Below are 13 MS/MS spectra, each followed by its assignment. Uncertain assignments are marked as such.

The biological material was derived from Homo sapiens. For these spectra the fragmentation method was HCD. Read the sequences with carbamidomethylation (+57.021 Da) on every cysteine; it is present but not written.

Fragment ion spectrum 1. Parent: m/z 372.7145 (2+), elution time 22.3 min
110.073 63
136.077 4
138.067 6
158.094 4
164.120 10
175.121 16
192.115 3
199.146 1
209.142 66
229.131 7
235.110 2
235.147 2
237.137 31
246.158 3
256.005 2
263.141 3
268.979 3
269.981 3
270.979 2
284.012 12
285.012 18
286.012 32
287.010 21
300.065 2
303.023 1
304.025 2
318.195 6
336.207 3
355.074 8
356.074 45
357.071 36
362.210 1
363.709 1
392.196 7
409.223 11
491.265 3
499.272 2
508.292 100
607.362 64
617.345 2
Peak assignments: 175.121 (y(1)), 246.158 (y(2)), 409.223 (y(3)), 508.292 (y(4)), 607.362 (y(5)), 237.137 (b(2)), 336.207 (b(3)), 499.272 (b(4)), 158.094 (y(1)-NH3), 229.131 (y(2)-NH3), 392.196 (y(3)-NH3), 491.265 (y(4)-NH3), 318.195 (b(3)-H2O), 209.142 (a(2)), 363.709 (precursor-H2O²⁺), 199.146 (int. VV), 235.110 (int. YA), 235.147 (int. VY-CO), 263.141 (int. VY), 362.210 (int. VVY), 110.073 (immonium H), 136.077 (immonium Y)
Candidates:
1) HVVYAR 99%
Mods: none
Intensity explained: 66%
Bond coverage: 5 of 5
Organism: Homo sapiens

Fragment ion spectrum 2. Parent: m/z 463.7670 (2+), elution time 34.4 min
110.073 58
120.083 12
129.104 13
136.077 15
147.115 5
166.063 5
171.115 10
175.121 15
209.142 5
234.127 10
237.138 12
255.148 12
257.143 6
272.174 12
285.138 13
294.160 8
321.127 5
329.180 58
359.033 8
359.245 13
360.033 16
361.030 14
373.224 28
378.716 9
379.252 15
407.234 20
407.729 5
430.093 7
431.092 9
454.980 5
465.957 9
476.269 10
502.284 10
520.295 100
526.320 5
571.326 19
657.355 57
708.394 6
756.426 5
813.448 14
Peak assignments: 175.121 (y(1)), 272.174 (y(2)), 373.224 (y(3)), 520.295 (y(4)), 657.355 (y(5)), 329.180 (y(5)²⁺), 756.426 (y(6)), 378.716 (y(6)²⁺), 813.448 (y(7)), 171.115 (b(2)), 255.148 (y(2)-NH3), 502.284 (y(4)-H2O), 209.142 (int. VH-CO), 237.138 (int. VH), 257.143 (int. HF-CO), 285.138 (int. HF), 294.160 (int. GVH), 110.073 (immonium H), 120.083 (immonium F)
Candidates:
1) LGVHFTPR 99%
Mods: none
Intensity explained: 68%
Bond coverage: 7 of 7
Organism: Homo sapiens

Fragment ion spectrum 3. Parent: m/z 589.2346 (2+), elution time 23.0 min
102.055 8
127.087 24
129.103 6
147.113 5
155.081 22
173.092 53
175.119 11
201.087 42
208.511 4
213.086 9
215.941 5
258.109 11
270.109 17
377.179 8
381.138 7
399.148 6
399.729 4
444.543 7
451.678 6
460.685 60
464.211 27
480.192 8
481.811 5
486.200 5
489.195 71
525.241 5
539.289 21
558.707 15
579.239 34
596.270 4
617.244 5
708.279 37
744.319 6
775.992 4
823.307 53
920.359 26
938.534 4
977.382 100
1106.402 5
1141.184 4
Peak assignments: 175.119 (y(1)), 377.179 (y(3)), 464.211 (y(4)), 579.239 (y(5)), 708.279 (y(6)), 823.307 (y(7)), 920.359 (y(8)), 460.685 (y(8)²⁺), 977.382 (y(9)), 489.195 (y(9)²⁺), 201.087 (b(2)), 258.109 (b(3)), 451.678 (y(8)-H2O²⁺), 480.192 (y(9)-H2O²⁺), 173.092 (a(2)), 127.087 (int. GP-CO), 155.081 (int. GP), 213.086 (int. PD), 270.109 (int. GPD), 102.055 (immonium E)
Candidates:
1) AEGPDEDSSN[Deamidated]R 99%
Mods: deamidation on N10
Intensity explained: 83%
Bond coverage: 8 of 10
Organism: Homo sapiens

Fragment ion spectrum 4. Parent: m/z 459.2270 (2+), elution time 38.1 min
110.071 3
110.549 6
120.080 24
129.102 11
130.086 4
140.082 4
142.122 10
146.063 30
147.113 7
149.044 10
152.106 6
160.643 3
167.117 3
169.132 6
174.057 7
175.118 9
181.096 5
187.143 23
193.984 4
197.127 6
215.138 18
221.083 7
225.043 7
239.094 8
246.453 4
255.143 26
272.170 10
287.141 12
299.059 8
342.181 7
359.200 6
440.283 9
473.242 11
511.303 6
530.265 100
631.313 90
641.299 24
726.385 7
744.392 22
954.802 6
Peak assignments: 175.118 (y(1)), 272.170 (y(2)), 359.200 (y(3)), 473.242 (y(4)), 530.265 (y(5)), 631.313 (y(6)), 744.392 (y(7)), 174.057 (b(1)), 287.141 (b(2)), 255.143 (y(2)-NH3), 726.385 (y(7)-H2O), 146.063 (a(1)), 187.143 (int. LT-CO), 197.127 (int. LT-H2O), 215.138 (int. LT)
Candidates:
1) [Acetyl]-MLTGNSPR 99%
Mods: acetylation on the N-terminus
Intensity explained: 66%
Bond coverage: 7 of 7
Organism: Homo sapiens

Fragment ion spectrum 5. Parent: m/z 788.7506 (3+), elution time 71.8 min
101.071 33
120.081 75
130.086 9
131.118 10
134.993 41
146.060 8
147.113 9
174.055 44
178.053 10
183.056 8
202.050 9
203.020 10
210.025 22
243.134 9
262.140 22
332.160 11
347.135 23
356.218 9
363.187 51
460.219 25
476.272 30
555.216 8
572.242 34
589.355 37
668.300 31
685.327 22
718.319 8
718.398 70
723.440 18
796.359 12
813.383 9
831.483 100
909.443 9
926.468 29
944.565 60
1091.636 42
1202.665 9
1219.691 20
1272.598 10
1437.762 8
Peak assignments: 147.113 (y(1)), 262.140 (y(2)), 363.187 (y(3)), 476.272 (y(4)), 589.355 (y(5)), 718.398 (y(6)), 831.483 (y(7)), 944.565 (y(8)), 1091.636 (y(9)), 1219.691 (y(10)), 130.086 (y(1)-NH3), 1202.665 (y(10)-NH3), 243.134 (int. LE), 356.218 (int. LLE), 101.071 (immonium Q), 120.081 (immonium F)
Candidates:
1) [Acetyl]-YTGSGPIQLWQFLLELLTDK 90%
Mods: acetylation on the N-terminus
Intensity explained: 58%
Bond coverage: 10 of 19
Organism: Homo sapiens

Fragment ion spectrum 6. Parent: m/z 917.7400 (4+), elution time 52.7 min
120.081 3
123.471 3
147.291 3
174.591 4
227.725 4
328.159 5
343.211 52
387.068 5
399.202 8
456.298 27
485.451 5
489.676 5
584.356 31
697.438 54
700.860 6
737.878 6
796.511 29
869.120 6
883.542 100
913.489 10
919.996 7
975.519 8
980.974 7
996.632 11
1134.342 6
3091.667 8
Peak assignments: 996.632 (y(9)), 913.489 (y(17)²⁺), 120.081 (immonium F)
Candidates:
1) GKTPFKKGHTRNKSTSSAM[Oxidation]SGSHQDLSVIQPIVK 60%
2) another sequence or form 40%

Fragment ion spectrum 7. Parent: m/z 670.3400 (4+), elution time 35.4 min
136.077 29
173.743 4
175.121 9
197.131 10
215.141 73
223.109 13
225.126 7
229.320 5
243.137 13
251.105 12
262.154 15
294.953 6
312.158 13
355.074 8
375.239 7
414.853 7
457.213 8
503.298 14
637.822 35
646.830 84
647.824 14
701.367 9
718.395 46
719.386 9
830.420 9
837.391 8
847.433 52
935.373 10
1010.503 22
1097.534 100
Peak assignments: 175.121 (y(1)), 262.154 (y(2)), 375.239 (y(3)), 503.298 (y(4)), 718.395 (y(6)), 847.433 (y(7)), 1010.503 (y(8)), 1097.534 (y(9)), 701.367 (y(6)-NH3), 215.141 (int. EI-CO), 223.109 (int. SY-CO), 225.126 (int. EI-H2O), 243.137 (int. EI), 251.105 (int. SY), 136.077 (immonium Y)
Candidates:
1) N[Deamidated]VRISMINNPAKEISYENTQISR 25%
2) NVRISMIN[Deamidated]NPAKEISYENTQISR 25%
3) NVRISMINN[Deamidated]PAKEISYENTQISR 20%
4) NVRISMINNPAKEISYENTQISR selected as M+1 15%
Organism: Homo sapiens

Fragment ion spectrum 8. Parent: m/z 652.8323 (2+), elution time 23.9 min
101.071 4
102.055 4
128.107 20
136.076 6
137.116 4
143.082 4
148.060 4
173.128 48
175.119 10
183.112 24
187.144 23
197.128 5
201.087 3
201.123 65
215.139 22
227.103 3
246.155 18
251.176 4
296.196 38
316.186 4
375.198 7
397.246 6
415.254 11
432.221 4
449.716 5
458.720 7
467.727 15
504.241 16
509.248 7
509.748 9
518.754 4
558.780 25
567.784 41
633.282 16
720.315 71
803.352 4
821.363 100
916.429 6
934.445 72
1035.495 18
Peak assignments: 175.119 (y(1)), 246.155 (y(2)), 375.198 (y(3)), 504.241 (y(4)), 633.282 (y(5)), 720.315 (y(6)), 821.363 (y(7)), 934.445 (y(8)), 467.727 (y(8)²⁺), 1035.495 (y(9)), 567.784 (y(10)²⁺), 803.352 (y(7)-H2O), 916.429 (y(8)-H2O), 458.720 (y(8)-H2O²⁺), 509.248 (y(9)-H2O²⁺), 558.780 (y(10)-H2O²⁺), 173.128 (int. VT-CO), 183.112 (int. VT-H2O), 187.144 (int. TL-CO), 197.128 (int. TL-H2O), 201.087 (int. EA), 201.123 (int. VT), 215.139 (int. TL), 316.186 (int. TLT), 415.254 (int. VTLT), 102.055 (immonium E), 509.748 (y(9)-H2O²⁺ isotope)
Candidates:
1) [Acetyl]-KVTLTSEEEAR 90%
Mods: acetylation on the N-terminus
Intensity explained: 86%
Bond coverage: 10 of 10
Organism: Homo sapiens

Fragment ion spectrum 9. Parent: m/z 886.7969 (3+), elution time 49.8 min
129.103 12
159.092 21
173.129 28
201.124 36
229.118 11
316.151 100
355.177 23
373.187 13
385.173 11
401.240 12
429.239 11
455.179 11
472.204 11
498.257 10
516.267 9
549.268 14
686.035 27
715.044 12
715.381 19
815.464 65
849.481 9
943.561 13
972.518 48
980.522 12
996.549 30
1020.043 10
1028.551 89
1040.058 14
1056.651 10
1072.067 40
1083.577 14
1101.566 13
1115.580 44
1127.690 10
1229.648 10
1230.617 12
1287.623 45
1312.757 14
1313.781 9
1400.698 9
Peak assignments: 815.464 (y(7)), 943.561 (y(8)), 1056.651 (y(9)), 1127.690 (y(10)), 1312.757 (y(12)), 849.481 (y(16)²⁺), 1028.551 (y(19)²⁺), 1072.067 (y(20)²⁺), 1115.580 (y(21)²⁺), 1229.648 (y(23)²⁺), 201.124 (b(2)), 316.151 (b(3)), 429.239 (b(4)), 516.267 (b(5)), 996.549 (y(19)-CH4SO²⁺), 1020.043 (y(19)-NH3²⁺), 1083.577 (y(21)-CH4SO²⁺), 498.257 (b(5)-H2O), 173.129 (a(2)), 401.240 (a(4)), 229.118 (int. LD)
Candidates:
1) SLDLSSPNM[Oxidation]ANTVNAALKPLETLSR 90%
Mods: oxidation on M9
Intensity explained: 63%
Bond coverage: 11 of 24
Organism: Homo sapiens

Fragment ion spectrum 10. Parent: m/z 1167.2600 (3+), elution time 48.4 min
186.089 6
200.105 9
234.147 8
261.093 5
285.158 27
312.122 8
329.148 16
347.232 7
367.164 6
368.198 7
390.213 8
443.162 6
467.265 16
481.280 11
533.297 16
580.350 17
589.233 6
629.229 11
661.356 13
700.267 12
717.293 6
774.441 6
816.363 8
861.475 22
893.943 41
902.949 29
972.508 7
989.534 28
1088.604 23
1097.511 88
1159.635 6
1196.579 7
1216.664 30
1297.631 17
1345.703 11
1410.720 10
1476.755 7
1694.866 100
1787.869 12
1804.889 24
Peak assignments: 234.147 (y(2)), 347.232 (y(3)), 533.297 (y(5)), 661.356 (y(6)), 774.441 (y(7)), 861.475 (y(8)), 989.534 (y(9)), 1088.604 (y(10)), 1159.635 (y(11)), 1216.664 (y(12)), 1345.703 (y(13)), 1476.755 (y(14)), 1804.889 (y(17)), 902.949 (y(17)²⁺), 972.508 (y(9)-NH3), 1787.869 (y(17)-NH3), 893.943 (y(17)-H2O²⁺), 186.089 (int. QG), 200.105 (int. QA), 261.093 (int. EM), 329.148 (int. QAE)
Candidates:
1) [Carbamyl]-VDQIQLTQAQLEERQAEMEGAVQSIQGELSK 90%
Mods: carbamylation on the N-terminus
Intensity explained: 47%
Bond coverage: 13 of 30
Organism: Homo sapiens

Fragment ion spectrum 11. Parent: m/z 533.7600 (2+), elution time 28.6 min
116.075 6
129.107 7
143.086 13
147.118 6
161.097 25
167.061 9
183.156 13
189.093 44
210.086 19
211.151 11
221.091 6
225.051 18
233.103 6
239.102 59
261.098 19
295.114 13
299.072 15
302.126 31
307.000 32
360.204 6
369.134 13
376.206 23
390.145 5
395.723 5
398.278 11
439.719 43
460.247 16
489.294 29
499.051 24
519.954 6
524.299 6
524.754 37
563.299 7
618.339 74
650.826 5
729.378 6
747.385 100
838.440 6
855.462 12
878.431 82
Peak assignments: 747.385 (y(6)), 878.431 (y(7)), 439.719 (y(7)²⁺), 729.378 (y(6)-H2O), 524.754 (precursor-H2O²⁺)
Candidates:
1) STMEQ[Deamidated]VKSR 75%
2) another sequence or form 25%

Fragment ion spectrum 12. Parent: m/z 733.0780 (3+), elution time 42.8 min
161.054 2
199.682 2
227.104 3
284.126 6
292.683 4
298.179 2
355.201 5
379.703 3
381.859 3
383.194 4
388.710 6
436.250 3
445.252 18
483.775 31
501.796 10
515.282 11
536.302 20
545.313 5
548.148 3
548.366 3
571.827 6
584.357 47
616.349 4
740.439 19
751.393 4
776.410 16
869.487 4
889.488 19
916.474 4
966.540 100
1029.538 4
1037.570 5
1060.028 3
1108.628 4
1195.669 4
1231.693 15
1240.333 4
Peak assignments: 584.357 (y(5)), 292.683 (y(5)²⁺), 740.439 (y(7)), 869.487 (y(8)), 966.540 (y(9)), 483.775 (y(9)²⁺), 1037.570 (y(10)), 1108.628 (y(11)), 1195.669 (y(12)), 776.410 (b(8)), 388.710 (b(8)²⁺), 889.488 (b(9)), 445.252 (b(9)²⁺), 501.796 (b(10)²⁺), 545.313 (b(11)²⁺), 1231.693 (b(13)), 616.349 (b(13)²⁺), 379.703 (b(8)-H2O²⁺), 436.250 (b(9)-H2O²⁺), 536.302 (b(11)-H2O²⁺), 571.827 (b(12)-H2O²⁺), 227.104 (int. PE), 284.126 (int. PEG), 383.194 (int. PEGV)
Candidates:
1) VVHGPSAQLLSAAPEGVPLAQR 90%
Mods: none
Intensity explained: 88%
Bond coverage: 9 of 21
Organism: Homo sapiens

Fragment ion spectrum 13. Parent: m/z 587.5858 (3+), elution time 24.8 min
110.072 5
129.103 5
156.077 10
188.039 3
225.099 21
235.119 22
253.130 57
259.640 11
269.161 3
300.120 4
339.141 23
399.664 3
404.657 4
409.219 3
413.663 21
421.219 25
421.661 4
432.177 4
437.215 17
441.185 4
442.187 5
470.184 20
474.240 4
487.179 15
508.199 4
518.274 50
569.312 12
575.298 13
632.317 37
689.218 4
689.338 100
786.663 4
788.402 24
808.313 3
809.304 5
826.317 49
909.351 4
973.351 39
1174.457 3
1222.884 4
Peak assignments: 156.077 (y(1)), 253.130 (y(2)), 421.219 (y(4)), 518.274 (y(5)), 259.640 (y(5)²⁺), 575.298 (y(6)), 632.317 (y(7)), 689.338 (y(8)), 788.402 (y(9)), 225.099 (b(2)), 339.141 (b(3)), 470.184 (b(4)), 826.317 (b(8)), 413.663 (b(8)²⁺), 973.351 (b(9)), 487.179 (b(9)²⁺), 235.119 (y(2)-H2O), 808.313 (b(8)-H2O), 404.657 (b(8)-H2O²⁺), 909.351 (b(9)-CH4SO), 442.187 (a(4)), 300.120 (int. PSD), 110.072 (immonium H)
Candidates:
1) SHNMPSDGM[Oxidation]VGGGPPAPH 99%
Mods: oxidation on M9
Intensity explained: 87%
Bond coverage: 12 of 17
Organism: Homo sapiens